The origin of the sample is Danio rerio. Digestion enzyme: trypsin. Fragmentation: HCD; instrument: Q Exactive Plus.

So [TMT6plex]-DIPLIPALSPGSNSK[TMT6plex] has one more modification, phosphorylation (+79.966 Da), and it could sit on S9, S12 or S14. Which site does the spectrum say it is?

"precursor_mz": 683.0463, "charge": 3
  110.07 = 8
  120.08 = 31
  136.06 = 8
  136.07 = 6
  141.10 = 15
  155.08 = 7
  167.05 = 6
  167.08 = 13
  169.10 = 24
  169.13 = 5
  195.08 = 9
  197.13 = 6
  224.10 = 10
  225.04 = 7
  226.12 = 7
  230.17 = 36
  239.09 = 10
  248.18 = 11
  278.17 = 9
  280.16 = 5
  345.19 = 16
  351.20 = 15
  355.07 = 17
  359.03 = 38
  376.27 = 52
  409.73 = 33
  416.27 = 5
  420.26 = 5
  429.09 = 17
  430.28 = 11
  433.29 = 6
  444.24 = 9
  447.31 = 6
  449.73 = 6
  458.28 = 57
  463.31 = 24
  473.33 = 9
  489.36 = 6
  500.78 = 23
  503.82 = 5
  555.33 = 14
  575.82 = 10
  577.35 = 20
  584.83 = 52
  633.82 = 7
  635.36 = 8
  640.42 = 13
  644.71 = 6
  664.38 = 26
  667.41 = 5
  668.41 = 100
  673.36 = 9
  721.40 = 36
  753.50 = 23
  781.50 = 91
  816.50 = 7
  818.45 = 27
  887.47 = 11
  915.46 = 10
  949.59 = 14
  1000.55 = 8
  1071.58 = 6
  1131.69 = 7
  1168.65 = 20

The assignment to S9 agrees with y6^2+ at 409.73, y5 at 721.40 and y6 at 818.45, while the assignment to S12 does not. S9, not S14, is consistent with y6^2+ at 409.73, y5 at 721.40 and y6 at 818.45. The modification resides on S9; written in full, [TMT6plex]-DIPLIPALS[Phospho]PGSNSK[TMT6plex].

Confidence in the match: very strong, 99%
Peaks accounted for:
| m/z | ion |
|---|---|
| 141.10 | int. PA-28 |
| 155.08 | int. PG |
| 169.10 | int. PA |
| 230.17 | tag ion |
| 345.19 | b1 |
| 376.27 | y1 |
| 409.73 | y6^2+ |
| 430.28 | a2 |
| 444.24 | y7-98^2+ |
| 458.28 | b2 |
| 463.31 | y2 |
| 500.78 | y8-98^2+ |
| 555.33 | b3 |
| 577.35 | y3 |
| 584.83 | y10-98^2+ |
| 633.82 | y10^2+ |
| 640.42 | a4 |
| 664.38 | y4 |
| 668.41 | b4 |
| 721.40 | y5 |
| 753.50 | a5 |
| 781.50 | b5 |
| 818.45 | y6 |
| 887.47 | y7-98 |
| 949.59 | b7 |
| 1000.55 | y8-98 |
| 1131.69 | b9-98 |
| 1168.65 | y10-98 |